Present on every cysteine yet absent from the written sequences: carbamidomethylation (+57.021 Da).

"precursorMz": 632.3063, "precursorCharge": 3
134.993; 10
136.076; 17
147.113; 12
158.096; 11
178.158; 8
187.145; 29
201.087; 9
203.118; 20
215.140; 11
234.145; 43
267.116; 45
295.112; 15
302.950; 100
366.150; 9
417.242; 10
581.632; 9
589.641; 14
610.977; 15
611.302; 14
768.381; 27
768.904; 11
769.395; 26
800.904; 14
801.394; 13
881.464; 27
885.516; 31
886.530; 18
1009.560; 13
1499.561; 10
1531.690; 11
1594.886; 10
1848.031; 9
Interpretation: M(+15.99)FAEIM(+15.99)MKIEEYISK
Estimated confidence: weak
Other contenders: M(+15.99)FAEIMM(+15.99)KIEEYISK - weak
Too few site-determining ions to place the modification firmly.
Neutral mass: 1893.897 Da
Peak identities, taking the likeliest candidate:
immonium Y	136.076
y1+	147.113
y2+	234.145
a2+	267.116
b2+	295.112
b3+	366.150
parent-CH4SO+++	610.977
y6+	768.381
y13-CH4SO++	768.904
y13++	800.904
y7+	881.464
y8+	1009.560

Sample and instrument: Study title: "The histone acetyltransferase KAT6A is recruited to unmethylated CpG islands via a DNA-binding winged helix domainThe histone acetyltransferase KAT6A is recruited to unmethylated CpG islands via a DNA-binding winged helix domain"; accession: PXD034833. Organism of origin: Homo sapiens. The sample: strain: HEK293; material: cells; extract: FLAG immunoprecipitation. The digest was prepared with trypsin. Acquisition details: instrument Q Exactive HF, fragmentation HCD.